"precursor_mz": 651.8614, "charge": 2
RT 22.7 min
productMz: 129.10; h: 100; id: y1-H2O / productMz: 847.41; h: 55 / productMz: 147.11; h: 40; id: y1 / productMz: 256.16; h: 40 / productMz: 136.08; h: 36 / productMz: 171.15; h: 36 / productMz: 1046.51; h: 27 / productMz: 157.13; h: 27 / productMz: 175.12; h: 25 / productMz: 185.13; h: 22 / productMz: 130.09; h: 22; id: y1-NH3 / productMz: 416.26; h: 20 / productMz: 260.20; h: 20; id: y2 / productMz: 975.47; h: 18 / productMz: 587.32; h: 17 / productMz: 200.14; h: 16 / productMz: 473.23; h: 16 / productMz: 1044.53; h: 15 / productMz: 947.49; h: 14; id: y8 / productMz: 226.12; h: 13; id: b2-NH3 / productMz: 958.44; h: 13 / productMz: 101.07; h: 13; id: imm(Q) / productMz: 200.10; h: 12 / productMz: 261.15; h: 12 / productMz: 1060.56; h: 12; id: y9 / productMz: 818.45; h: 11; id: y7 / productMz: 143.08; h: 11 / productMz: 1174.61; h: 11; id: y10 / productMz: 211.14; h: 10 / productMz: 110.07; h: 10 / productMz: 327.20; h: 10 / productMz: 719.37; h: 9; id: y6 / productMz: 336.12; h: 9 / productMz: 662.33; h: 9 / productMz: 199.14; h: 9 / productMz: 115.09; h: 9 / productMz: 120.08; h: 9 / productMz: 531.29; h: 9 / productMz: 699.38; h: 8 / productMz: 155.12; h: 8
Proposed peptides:
- KNIEVMQEAIK, probability 0.90
Modifications: none
Bonds covered: 7 of 10
Neutral mass: 1301.708 Da
Order not shown by the fragments: M6-A9

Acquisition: Derived from Prorocentrum donghaiense. Sample details: material: cells (field phytoplankton); setting: coastal sea, dinoflagellate bloom area; extract: tryptic peptides, high-pH reversed-phase fraction. Peptides were generated by digestion with trypsin. Instrument used: Q Exactive HF. Fragmentation used: HCD.